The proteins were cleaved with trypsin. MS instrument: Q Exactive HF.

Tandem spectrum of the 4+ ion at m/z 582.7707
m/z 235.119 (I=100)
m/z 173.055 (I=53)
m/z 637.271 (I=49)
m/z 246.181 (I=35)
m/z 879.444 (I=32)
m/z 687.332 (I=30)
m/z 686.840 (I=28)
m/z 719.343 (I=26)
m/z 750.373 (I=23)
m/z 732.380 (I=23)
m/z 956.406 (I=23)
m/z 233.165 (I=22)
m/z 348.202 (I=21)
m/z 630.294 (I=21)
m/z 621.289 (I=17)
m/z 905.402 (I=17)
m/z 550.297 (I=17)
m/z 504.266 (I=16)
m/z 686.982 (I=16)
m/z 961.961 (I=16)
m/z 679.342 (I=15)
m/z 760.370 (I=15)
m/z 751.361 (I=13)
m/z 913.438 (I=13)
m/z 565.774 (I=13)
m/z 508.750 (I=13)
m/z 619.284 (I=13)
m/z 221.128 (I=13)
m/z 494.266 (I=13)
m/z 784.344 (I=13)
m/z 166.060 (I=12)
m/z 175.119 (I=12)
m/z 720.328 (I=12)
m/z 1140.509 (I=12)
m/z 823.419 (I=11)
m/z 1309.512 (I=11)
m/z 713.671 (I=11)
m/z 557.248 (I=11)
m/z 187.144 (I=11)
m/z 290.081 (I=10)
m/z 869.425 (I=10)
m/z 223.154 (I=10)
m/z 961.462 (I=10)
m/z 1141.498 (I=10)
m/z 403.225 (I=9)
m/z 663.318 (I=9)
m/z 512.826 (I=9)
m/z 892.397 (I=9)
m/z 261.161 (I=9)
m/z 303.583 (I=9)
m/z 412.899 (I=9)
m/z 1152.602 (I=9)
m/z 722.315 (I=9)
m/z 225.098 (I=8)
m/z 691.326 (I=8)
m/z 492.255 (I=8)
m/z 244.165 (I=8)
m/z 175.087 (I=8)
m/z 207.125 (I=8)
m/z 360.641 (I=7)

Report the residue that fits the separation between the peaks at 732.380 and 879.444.
The separation is 147.064, consistent with phenylalanine (F) at residue mass 147.068.

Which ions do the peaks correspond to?
mz,ion
246.181,y(2)+ +VK
504.266,y(4)+ +EE
619.284,y(5)+ +D
732.380,y(6)+ +L
879.444,y(7)+ +F
508.750,y(8)++ +H
565.774,y(9)++ +N
630.294,y(10)++ +E
686.840,y(11)++ +L
760.370,y(12)++ +F
961.462,y(15)++ +IC(+71.04)D
686.982,y(16)+++ +H
719.343,y(17)+++ +P
173.055,b(2)+ +GD
956.406,b(8)+
621.289,y(10)-H2O++
751.361,y(12)-H2O++
348.202,internal-PHI
637.271,internal-PHIC(+71.04)D
784.344,internal-PHIC(+71.04)DF
961.961,y(15)++ iso1

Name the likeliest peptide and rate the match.
GDPHIC(+71.04)DFLENHFLDEEVK (prob. 0.99)
Apparently also in the isolation window: TFVQEDIYAEFVER [z=3] - y(1)+ 175.119, y(4)+ 550.297, y(5)+ 679.342, y(6)+ 750.373, y(7)+ 913.438